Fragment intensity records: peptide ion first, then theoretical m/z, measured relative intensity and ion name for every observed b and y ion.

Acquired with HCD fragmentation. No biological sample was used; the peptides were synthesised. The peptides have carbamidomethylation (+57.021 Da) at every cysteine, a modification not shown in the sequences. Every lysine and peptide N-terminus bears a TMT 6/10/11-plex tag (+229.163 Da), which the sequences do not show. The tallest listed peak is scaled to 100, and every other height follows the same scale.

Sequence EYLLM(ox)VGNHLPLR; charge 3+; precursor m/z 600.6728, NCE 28
```
175.119 | 30 (y1)
318.203 | 30 (y5^2+)
359.213 | 5 (b1)
375.224 | 15 (y6^2+)
385.256 | 100 (y3)
403.735 | 30 (y7^2+)
453.269 | 25 (y8^2+)
498.340 | 55 (y4)
522.276 | 20 (b2)
526.787 | 15 (y9^2+)
583.329 | 10 (y10^2+)
635.360 | 75 (b3)
651.839 | 55 (b9^2+)
708.381 | 35 (b10^2+)
748.444 | 85 (b4)
749.442 | 50 (y6)
806.463 | 65 (y7)
813.450 | 10 (b12^2+)
895.480 | 35 (b5)
905.532 | 35 (y8)
994.548 | 5 (b6)
1051.570 | 5 (b7)
1052.567 | 10 (y9)
1165.612 | 10 (b8)
```

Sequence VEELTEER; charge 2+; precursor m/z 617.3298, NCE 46
```
175.119 | 100 (y1)
304.162 | 67 (y2)
329.239 | 30 (b1)
433.204 | 7 (y3)
458.281 | 47 (b2)
534.252 | 6 (y4)
587.324 | 88 (b3)
647.336 | 15 (y5)
700.408 | 25 (b4)
776.378 | 9 (y6)
801.456 | 8 (b5)
905.421 | 6 (y7)
930.498 | 3 (b6)
```

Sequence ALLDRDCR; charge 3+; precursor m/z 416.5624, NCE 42
```
175.119 | 28 (y1)
301.207 | 76 (b1)
303.642 | 14 (y4^2+)
335.150 | 100 (y2)
414.291 | 50 (b2)
450.177 | 16 (y3)
457.269 | 7 (b6^2+)
527.375 | 7 (b3)
642.402 | 7 (b4)
```

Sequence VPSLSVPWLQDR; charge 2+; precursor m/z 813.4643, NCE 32
```
175.119 | 18 (y1)
290.146 | 1 (y2)
329.239 | 100 (b1)
418.204 | 1 (y3)
426.291 | 1 (b2)
513.323 | 2 (b3)
531.289 | 1 (y4)
626.407 | 3 (b4)
649.349 | 3 (y11^2+)
713.440 | 7 (b5)
812.508 | 14 (b6)
814.421 | 16 (y6)
913.489 | 3 (y7)
1000.521 | 6 (y8)
1095.640 | 2 (b8)
1113.605 | 2 (y9)
1200.637 | 3 (y10)
1208.724 | 1 (b9)
1297.690 | 87 (y11)
1451.810 | 4 (b11)
```

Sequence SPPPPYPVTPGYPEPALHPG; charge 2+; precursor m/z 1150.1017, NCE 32
```
173.092 | 21 (y2)
310.151 | 47 (y3)
414.255 | 100 (b2)
423.235 | 5 (y4)
511.308 | 7 (b3)
591.325 | 39 (y6)
608.361 | 3 (b4)
716.367 | 1 (y14^2+)
817.420 | 23 (y8)
846.425 | 2 (y16^2+)
868.477 | 66 (b6)
894.951 | 7 (y17^2+)
943.478 | 10 (y18^2+)
965.529 | 2 (b7)
980.484 | 3 (y9)
1037.505 | 2 (y10)
1064.059 | 33 (b18^2+)
1064.598 | 57 (b8)
1134.558 | 21 (y11)
1165.646 | 70 (b9)
1235.605 | 5 (y12)
1319.720 | 7 (b11)
1431.727 | 10 (y14)
1482.783 | 35 (b12)
1691.843 | 3 (y16)
1708.878 | 9 (b14)
1788.896 | 4 (y17)
1876.968 | 2 (b16)
1885.948 | 5 (y18)
1990.052 | 3 (b17)
```

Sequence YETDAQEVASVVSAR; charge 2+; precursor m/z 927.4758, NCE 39
```
175.119 | 74 (y1)
246.156 | 12 (y2)
333.188 | 17 (y3)
393.234 | 48 (b1)
432.257 | 14 (y4)
522.276 | 45 (b2)
523.285 | 5 (y10^2+)
531.325 | 8 (y5)
618.357 | 13 (y6)
623.324 | 14 (b3)
689.394 | 17 (y7)
738.351 | 100 (b4)
788.462 | 27 (y8)
809.388 | 34 (b5)
917.505 | 10 (y9)
937.446 | 34 (b6)
1045.564 | 9 (y10)
1066.489 | 39 (b7)
1116.601 | 60 (y11)
1165.557 | 11 (b8)
1231.628 | 8 (y12)
1236.595 | 6 (b9)
1323.627 | 4 (b10)
1332.675 | 13 (y13)
1461.718 | 7 (y14)
1679.833 | 3 (b14)
```

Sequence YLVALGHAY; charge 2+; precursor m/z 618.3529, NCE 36
```
182.081 | 3 (y1)
253.118 | 2 (y2)
390.177 | 6 (y3)
393.234 | 9 (b1)
447.199 | 3 (y4)
492.297 | 14 (b7^2+)
506.318 | 18 (b2)
527.816 | 6 (b8^2+)
560.283 | 1 (y5)
605.386 | 33 (b3)
676.423 | 58 (b4)
789.507 | 31 (b5)
846.529 | 100 (b6)
```

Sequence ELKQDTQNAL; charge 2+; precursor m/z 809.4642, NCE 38
```
132.102 | 3 (y1)
203.139 | 3 (y2)
359.213 | 25 (b1)
472.297 | 11 (b2)
536.824 | 100 (b5^2+)
587.348 | 17 (b6^2+)
651.377 | 31 (b7^2+)
708.398 | 48 (b8^2+)
743.917 | 12 (b9^2+)
829.555 | 5 (b3)
957.613 | 1 (b4)
1072.640 | 9 (b5)
1146.632 | 5 (y8)
1173.688 | 2 (b6)
1259.716 | 6 (y9)
1301.747 | 2 (b7)
```

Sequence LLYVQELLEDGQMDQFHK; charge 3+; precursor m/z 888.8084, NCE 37
```
257.171 | 23 (y2^2+)
330.705 | 7 (y3^2+)
343.254 | 31 (b1)
376.276 | 95 (y1)
394.734 | 3 (y4^2+)
452.248 | 8 (y5^2+)
456.338 | 39 (b2)
513.335 | 78 (y2)
517.768 | 9 (y6^2+)
610.308 | 13 (y8^2+)
619.402 | 83 (b3)
660.403 | 37 (y3)
667.822 | 5 (y9^2+)
718.470 | 74 (b4)
732.343 | 3 (y10^2+)
788.462 | 25 (y4)
846.529 | 46 (b5)
903.489 | 30 (y5)
975.571 | 100 (b6)
1034.529 | 22 (y6)
1088.655 | 50 (b7)
1162.588 | 2 (y7)
1201.739 | 17 (b8)
1219.609 | 16 (y8)
1330.782 | 6 (b9)
1334.636 | 13 (y9)
1445.809 | 10 (b10)
1463.679 | 10 (y10)
1502.830 | 3 (b11)
1576.763 | 6 (y11)
1818.889 | 2 (y13)
```

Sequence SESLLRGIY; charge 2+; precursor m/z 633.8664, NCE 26
```
182.081 | 14 (y1)
295.165 | 5 (y2)
317.202 | 11 (b1)
352.187 | 3 (y3)
446.245 | 23 (b2)
458.277 | 100 (b6^2+)
486.787 | 17 (b7^2+)
508.288 | 4 (y4)
533.277 | 7 (b3)
543.329 | 83 (b8^2+)
621.372 | 4 (y5)
646.361 | 14 (b4)
734.456 | 4 (y6)
759.445 | 13 (b5)
821.488 | 19 (y7)
950.531 | 8 (y8)
```

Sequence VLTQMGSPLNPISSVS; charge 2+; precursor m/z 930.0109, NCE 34
```
205.118 | 3 (y2)
329.239 | 9 (b1)
379.182 | 3 (y4)
442.323 | 11 (b2)
543.370 | 10 (b3)
589.319 | 15 (y6)
671.429 | 23 (b4)
703.362 | 1 (y7)
802.469 | 23 (b5)
859.491 | 21 (b6)
913.499 | 2 (y9)
946.523 | 100 (b7)
1156.660 | 29 (b9)
1270.703 | 67 (b10)
1480.839 | 2 (b12)
```

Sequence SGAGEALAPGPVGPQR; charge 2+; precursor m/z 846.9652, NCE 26
```
175.119 | 12 (y1)
317.202 | 17 (b1)
374.224 | 8 (b2)
400.230 | 4 (y3)
445.261 | 19 (b3)
457.252 | 12 (y4)
502.282 | 6 (b4)
631.325 | 32 (b5)
653.373 | 5 (y6)
702.362 | 25 (b6)
710.394 | 4 (y7)
807.447 | 96 (y8)
815.446 | 52 (b7)
878.484 | 37 (y9)
886.483 | 100 (b8)
983.536 | 1 (b9)
991.568 | 14 (y10)
1040.557 | 6 (b10)
1062.605 | 22 (y11)
1236.679 | 9 (b12)
1248.670 | 12 (y13)
1293.700 | 4 (b13)
1319.707 | 3 (y14)
1376.728 | 11 (y15)
1518.811 | 3 (b15)
```

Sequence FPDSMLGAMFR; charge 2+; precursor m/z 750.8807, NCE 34
```
175.119 | 26 (y1)
322.187 | 3 (y2)
377.239 | 100 (b1)
453.228 | 3 (y3)
562.765 | 2 (y10^2+)
581.286 | 7 (y5)
589.318 | 42 (b3)
676.350 | 4 (b4)
694.370 | 7 (y6)
807.391 | 11 (b5)
825.411 | 3 (y7)
912.443 | 49 (y8)
920.475 | 6 (b6)
977.496 | 5 (b7)
1027.470 | 4 (y9)
1048.533 | 13 (b8)
1124.523 | 69 (y10)
1179.574 | 8 (b9)
1326.642 | 4 (b10)
```

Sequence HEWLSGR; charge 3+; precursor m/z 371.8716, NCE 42
```
175.119 | 95 (y1)
184.118 | 18 (b1^2+)
232.140 | 17 (y2)
248.639 | 3 (b2^2+)
319.172 | 82 (y3)
367.229 | 100 (b1)
432.257 | 49 (y4)
496.272 | 43 (b2)
618.336 | 6 (y5)
682.351 | 3 (b3)
```